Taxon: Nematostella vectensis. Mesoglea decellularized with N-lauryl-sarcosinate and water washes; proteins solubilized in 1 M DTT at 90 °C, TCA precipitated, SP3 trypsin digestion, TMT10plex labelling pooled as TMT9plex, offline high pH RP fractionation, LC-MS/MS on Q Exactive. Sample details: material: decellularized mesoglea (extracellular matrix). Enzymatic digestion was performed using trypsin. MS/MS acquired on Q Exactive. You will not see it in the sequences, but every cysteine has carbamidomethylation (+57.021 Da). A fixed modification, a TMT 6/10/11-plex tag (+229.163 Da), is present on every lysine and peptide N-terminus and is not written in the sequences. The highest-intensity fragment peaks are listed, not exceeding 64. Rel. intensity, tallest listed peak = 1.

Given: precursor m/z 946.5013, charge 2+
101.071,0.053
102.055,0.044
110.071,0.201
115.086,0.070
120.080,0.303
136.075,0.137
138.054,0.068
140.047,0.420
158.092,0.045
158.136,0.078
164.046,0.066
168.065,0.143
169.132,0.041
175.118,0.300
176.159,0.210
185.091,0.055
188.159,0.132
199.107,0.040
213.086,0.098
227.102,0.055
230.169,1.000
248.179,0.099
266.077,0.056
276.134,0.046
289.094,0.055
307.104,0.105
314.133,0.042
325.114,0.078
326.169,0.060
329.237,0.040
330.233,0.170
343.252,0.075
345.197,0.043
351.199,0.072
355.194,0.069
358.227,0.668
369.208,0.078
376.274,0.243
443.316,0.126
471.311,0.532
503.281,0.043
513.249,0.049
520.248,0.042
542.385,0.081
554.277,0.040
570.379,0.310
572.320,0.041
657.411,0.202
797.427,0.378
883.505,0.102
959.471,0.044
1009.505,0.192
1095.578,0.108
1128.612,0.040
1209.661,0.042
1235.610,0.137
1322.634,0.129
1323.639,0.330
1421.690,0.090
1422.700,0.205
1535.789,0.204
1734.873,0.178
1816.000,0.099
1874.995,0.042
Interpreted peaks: 101.07 = imm Q, 102.06 = imm E, 120.08 = imm F, 158.09 = y1-NH3, 175.12 = y1, 185.09 = SP internal, 199.11 = PE-CO internal, 213.09 = PD internal, 227.10 = PE internal, 230.17 = intact tag, 276.13 = FQ internal, 314.13 = SPE internal, 326.17 = PDI internal, 330.23 = a1, 358.23 = b1, 443.32 = a2, 471.31 = b2, 520.25 = y4-NH3, 542.39 = a3, 570.38 = b3, 657.41 = b4, 797.43 = y6, 883.51 = b6, 1009.51 = y8, 1095.58 = b8, 1235.61 = y10, 1322.63 = y11, 1421.69 = y12
Assignment: QLVSPEPDIFFQSR
ID confidence: 90%
Mass error: -8.6 ppm | Intensity explained: 58% | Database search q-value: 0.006 | Measured neutral mass: 1890.988 Da | Order taken from the database: P5-E6, P7-D8, I9-S13